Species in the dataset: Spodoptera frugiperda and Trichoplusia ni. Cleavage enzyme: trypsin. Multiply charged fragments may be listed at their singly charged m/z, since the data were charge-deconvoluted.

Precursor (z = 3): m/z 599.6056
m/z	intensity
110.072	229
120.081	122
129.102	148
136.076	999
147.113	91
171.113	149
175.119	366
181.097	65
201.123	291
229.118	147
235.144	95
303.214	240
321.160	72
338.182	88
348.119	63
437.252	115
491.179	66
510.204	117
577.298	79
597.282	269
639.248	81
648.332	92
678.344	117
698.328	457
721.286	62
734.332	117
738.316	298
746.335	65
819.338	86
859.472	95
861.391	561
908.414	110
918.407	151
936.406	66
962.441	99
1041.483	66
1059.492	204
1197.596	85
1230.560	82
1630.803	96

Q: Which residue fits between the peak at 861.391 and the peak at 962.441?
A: The peaks are 101.050 apart, matching threonine (T) with residue mass 101.048.

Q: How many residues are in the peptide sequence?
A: Residue count: 15.

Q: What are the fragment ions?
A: imm H (110.072); imm Y (136.076); y1 (175.119); a2 (201.123); b2 (229.118); y2 (338.182); y3 (437.252); y4 (597.282); y5 (698.328); b7-NH3 (721.286); b7 (738.316); y6 (861.391); b9-H2O (918.407); y7 (962.441); y8-H2O (1041.483); y8 (1059.492); y10 (1230.560)

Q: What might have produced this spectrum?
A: VESNHGNPTYTC[Carbamidomethyl]VYR
Conf.: 0.99
Other candidates: nothing close

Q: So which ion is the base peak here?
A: m/z 136.076 is identified as imm Y, representing the immonium ion of tyrosine.

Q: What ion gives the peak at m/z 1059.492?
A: Assignment for m/z 1059.492: y8, i.e. the last 8 residues (PTYTCVYR), charge 1+.